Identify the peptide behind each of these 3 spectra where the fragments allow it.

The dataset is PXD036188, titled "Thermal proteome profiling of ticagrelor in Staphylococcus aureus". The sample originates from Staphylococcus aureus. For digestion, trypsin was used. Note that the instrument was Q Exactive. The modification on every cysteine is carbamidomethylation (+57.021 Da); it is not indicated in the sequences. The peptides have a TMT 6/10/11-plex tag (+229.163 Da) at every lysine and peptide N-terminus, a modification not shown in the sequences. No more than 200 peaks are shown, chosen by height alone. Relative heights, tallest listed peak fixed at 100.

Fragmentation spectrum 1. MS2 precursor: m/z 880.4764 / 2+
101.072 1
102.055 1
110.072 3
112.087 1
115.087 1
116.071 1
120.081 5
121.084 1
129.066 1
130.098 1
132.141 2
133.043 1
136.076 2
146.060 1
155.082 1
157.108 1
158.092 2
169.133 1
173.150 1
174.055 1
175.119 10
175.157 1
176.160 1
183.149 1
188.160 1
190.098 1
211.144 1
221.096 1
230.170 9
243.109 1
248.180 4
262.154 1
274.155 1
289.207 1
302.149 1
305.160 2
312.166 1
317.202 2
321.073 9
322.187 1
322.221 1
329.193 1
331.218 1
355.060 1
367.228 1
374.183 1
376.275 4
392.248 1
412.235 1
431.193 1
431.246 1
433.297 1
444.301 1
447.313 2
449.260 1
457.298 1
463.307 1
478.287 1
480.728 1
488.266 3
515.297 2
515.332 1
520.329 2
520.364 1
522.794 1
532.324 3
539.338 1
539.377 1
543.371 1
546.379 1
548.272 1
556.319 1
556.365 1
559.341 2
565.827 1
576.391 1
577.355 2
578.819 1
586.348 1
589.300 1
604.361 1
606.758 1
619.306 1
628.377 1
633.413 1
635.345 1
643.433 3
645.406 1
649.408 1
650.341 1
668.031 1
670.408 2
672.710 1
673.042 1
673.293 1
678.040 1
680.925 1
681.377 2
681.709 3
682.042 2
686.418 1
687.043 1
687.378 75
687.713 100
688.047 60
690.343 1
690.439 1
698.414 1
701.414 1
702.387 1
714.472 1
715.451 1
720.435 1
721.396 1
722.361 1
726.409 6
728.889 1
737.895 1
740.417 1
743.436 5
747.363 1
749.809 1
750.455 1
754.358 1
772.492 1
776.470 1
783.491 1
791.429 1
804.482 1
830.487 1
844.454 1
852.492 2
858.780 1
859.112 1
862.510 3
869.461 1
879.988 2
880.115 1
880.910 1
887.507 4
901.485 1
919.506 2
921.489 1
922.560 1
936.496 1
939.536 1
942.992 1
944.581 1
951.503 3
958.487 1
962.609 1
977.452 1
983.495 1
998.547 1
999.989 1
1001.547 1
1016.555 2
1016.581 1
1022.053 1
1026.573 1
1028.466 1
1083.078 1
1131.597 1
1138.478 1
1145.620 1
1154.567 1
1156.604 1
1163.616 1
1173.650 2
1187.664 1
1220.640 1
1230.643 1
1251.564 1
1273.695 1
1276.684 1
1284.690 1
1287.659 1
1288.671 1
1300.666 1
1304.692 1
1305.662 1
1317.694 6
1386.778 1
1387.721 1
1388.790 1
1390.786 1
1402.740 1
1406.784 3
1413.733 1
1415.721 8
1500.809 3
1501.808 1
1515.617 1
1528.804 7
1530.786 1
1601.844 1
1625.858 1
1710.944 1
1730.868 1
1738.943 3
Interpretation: no reliable match

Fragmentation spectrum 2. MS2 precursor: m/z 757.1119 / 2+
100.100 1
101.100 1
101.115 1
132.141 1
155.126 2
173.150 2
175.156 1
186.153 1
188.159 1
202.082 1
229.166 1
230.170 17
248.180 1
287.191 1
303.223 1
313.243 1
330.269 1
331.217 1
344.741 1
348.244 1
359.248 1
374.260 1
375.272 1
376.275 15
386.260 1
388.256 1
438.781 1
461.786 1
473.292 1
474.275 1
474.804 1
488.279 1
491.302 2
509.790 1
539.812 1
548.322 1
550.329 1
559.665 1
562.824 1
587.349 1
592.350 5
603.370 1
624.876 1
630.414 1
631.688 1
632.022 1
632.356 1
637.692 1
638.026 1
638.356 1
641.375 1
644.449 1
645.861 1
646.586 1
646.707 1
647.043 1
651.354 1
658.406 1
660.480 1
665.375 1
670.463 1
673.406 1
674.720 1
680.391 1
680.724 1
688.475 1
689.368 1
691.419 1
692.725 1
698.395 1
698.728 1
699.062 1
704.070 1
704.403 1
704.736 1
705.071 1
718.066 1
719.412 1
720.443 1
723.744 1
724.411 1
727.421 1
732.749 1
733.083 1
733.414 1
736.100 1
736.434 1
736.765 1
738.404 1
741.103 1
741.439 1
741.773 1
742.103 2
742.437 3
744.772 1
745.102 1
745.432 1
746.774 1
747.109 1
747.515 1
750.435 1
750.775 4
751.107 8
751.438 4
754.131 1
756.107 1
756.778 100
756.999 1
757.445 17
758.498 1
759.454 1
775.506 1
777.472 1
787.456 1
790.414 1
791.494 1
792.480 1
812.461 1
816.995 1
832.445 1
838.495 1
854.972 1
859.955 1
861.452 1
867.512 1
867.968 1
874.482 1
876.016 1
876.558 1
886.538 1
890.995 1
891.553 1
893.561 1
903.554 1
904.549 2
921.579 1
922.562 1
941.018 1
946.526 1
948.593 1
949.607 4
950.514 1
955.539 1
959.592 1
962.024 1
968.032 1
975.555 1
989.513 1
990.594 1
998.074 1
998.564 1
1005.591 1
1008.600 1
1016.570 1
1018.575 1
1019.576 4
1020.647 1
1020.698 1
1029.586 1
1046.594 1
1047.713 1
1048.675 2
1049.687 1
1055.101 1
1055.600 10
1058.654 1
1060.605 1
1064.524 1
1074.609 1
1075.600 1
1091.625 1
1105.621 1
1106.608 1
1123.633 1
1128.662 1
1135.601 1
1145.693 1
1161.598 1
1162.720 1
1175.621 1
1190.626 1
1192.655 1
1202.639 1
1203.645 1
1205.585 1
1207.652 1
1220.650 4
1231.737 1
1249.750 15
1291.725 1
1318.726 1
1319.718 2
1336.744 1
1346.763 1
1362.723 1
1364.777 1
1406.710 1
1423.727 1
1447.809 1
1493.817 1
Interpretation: no peptide assigned

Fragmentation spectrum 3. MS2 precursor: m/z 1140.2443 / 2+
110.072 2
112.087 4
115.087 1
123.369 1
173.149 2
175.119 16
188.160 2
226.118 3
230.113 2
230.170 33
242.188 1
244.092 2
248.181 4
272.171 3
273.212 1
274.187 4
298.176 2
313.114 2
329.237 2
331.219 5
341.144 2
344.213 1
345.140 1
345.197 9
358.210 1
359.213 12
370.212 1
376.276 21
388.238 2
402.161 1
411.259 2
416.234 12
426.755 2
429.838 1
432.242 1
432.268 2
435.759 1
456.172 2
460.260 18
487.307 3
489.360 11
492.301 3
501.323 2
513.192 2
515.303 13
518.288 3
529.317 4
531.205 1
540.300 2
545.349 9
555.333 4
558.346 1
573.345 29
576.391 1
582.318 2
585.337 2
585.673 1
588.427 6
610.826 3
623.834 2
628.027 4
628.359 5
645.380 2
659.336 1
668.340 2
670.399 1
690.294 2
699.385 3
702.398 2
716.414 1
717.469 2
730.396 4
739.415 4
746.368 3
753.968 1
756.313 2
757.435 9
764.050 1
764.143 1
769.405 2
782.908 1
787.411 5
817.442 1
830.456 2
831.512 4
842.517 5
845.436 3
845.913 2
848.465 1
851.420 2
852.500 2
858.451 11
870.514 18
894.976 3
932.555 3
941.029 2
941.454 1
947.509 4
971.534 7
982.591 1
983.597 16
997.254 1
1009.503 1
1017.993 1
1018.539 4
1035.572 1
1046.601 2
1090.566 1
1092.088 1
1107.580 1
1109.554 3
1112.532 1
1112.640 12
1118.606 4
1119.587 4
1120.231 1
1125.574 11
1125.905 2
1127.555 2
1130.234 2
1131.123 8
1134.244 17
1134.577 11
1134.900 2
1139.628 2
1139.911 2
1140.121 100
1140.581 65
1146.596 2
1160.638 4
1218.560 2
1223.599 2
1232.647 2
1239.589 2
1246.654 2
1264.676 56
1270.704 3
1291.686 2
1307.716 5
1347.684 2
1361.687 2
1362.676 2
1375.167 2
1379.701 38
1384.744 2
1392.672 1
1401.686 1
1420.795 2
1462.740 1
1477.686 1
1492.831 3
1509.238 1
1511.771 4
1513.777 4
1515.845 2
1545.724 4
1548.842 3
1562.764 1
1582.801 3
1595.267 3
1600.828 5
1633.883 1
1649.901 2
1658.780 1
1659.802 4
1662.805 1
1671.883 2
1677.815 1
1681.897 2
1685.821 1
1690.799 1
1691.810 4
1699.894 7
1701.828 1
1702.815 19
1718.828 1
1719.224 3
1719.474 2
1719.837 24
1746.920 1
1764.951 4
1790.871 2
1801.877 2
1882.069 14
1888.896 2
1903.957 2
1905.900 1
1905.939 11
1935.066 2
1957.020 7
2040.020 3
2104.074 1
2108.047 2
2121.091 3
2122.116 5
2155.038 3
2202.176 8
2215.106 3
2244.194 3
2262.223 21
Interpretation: unidentified